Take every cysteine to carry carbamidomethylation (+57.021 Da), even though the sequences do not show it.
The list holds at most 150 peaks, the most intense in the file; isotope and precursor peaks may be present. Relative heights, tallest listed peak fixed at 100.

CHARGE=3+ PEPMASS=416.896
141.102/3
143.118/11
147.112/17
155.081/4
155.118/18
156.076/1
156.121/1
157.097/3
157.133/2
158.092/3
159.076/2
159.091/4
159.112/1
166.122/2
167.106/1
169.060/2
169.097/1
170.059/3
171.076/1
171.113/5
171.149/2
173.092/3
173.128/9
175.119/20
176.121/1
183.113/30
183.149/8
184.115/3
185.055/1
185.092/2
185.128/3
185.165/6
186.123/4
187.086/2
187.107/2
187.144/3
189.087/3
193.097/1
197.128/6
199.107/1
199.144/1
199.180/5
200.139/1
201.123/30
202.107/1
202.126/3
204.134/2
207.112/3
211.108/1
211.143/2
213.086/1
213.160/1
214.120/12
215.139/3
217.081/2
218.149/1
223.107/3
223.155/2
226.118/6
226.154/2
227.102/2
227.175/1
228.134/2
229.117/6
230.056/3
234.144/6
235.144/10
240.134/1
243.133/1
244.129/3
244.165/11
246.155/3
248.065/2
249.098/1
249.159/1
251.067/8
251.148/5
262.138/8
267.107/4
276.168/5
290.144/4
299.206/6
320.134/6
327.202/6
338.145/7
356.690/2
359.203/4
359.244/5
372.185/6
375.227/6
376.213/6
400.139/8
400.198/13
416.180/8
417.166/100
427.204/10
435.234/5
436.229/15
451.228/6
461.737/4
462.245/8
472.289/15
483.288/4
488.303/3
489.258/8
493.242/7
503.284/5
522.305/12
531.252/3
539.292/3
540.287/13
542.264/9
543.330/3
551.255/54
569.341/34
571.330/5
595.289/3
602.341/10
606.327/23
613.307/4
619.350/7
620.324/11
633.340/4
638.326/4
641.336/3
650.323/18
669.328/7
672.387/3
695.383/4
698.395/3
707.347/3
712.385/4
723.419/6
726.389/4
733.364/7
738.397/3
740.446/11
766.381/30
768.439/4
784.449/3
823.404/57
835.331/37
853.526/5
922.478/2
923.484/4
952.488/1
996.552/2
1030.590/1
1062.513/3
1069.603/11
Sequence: K(+27.99)GLVGPELHDR - fairly confident
Modified residues: formylation on K1
Chemical formula: C54H89N17O17
Calculated mass: 1247.6622 Da
Intensity explained: 18%
Cleavages seen: 9 of 10
Protein match: Plectin (PLEC, Q15149)
Measured neutral mass: 1247.666 Da
Ion assignments:
y_7: 823.404
y_6: 766.381
y_1: 175.119
y_4: 540.287
b_2: 214.120
y_3: 427.204
y_4-17^2: 262.138
y_5: 669.328
b_3: 327.202
a_3: 299.206
y_8^2: 461.737
y_2: 290.144
b_5: 483.288
a_2: 186.123
y_1-17: 158.092
y_8: 922.478
y_1+i: 176.121

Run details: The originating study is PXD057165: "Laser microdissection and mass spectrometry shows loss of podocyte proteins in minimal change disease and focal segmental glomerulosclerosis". Sample species: Homo sapiens. Conditions of this sample: material: kidney glomeruli (laser-microdissected, FFPE biopsy); clinical group: membranous nephropathy. The enzyme used for digestion was trypsin. Instrument of acquisition: Q Exactive.